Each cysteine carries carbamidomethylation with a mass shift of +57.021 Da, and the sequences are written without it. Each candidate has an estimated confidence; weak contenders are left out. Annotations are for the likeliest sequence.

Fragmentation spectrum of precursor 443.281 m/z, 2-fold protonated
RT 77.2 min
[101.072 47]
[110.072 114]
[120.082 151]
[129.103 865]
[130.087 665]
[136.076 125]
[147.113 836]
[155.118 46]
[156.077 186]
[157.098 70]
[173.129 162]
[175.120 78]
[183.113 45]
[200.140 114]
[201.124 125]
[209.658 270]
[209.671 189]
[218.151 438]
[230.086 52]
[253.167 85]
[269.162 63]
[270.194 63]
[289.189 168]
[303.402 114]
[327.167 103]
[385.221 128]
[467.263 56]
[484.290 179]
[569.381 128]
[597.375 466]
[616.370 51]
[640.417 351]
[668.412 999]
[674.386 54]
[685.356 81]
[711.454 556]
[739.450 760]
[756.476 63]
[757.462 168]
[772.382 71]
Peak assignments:
147.113,y1
218.151,y2
289.189,y3
484.290,b4
597.375,b5
668.412,b6
739.450,b7
129.103,y1-H2O
130.087,y1-NH3
200.140,y2-H2O
201.124,y2-NH3
467.263,b4-NH3
101.072,a1
569.381,a5
640.417,a6
711.454,a7
Assignment: QKNLLAAK - 0.85
Monoisotopic mass: 884.5444 Da
Cleavages seen: 4 of 7
Precursor neutral mass: 884.547 Da
Stretches of unproven order: Q1-L4

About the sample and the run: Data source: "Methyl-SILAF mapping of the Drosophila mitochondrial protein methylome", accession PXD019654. Organism(s): Drosophila melanogaster. Protease: trypsin. Fragmentation type: HCD.